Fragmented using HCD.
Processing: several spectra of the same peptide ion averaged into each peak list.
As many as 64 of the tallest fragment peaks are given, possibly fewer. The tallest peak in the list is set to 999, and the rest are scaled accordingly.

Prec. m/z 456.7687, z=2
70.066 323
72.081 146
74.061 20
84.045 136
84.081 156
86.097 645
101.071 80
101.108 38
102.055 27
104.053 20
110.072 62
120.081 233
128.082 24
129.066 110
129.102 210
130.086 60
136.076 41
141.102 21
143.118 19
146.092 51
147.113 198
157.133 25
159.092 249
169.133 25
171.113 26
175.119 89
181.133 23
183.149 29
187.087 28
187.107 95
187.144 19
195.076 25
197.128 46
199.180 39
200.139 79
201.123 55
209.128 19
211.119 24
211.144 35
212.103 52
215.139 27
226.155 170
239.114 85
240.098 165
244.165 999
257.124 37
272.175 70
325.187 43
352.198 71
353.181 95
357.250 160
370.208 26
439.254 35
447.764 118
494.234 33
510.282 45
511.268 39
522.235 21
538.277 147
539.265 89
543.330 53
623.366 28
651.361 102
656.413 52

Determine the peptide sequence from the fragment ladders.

The precursor at m/z 456.7687 with charge 2+ has a neutral mass of 911.523 Da.

y series, C-terminal residue first, counted from water plus a proton (19.018):
y1 147.113: +128.095 = K
y2 244.165: +97.052 = P
y3 357.250: +113.085 = L/I
y4 543.330: +186.080 = W
y5 656.413: +113.083 = L/I
Intact peptide (MH+) less the final y ion: 256.12 = a gap consistent with Q + Q

b ladder, read from the N-terminal end, beginning with a proton (1.007):
b2 257.124: +256.117 = a gap consistent with Q + Q
b3 370.208: +113.084 = L/I

These singly charged ions give only part of the sequence: [256.117]LWLPK. L is written for L/I.

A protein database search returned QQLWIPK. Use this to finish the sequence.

256.117 = QQ (calculated 256.117)
Calculated mass 911.523 Da; observed 911.523 Da.

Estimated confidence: high, 99%
Peak assignments: 70.066 is imm P, 84.045 is imm Q-17, 84.081 is imm K-17, 86.097 is imm L/I, 101.071 is a1, 101.108 is imm K, 129.102 is y1-18, 130.086 is y1-17, 147.113 is y1, 159.092 is imm W, 183.149 is internal IP-28, 211.144 is internal IP, 226.155 is y2-18, 239.114 is b2-18, 240.098 is b2-17, 244.165 is y2, 257.124 is b2, 352.198 is b3-18, 353.181 is b3-17, 357.250 is y3, 370.208 is b3, 447.764 is precursor-18^2, 538.277 is b4-18, 539.265 is b4-17, 543.330 is y4, 651.361 is b5-18, 656.413 is y5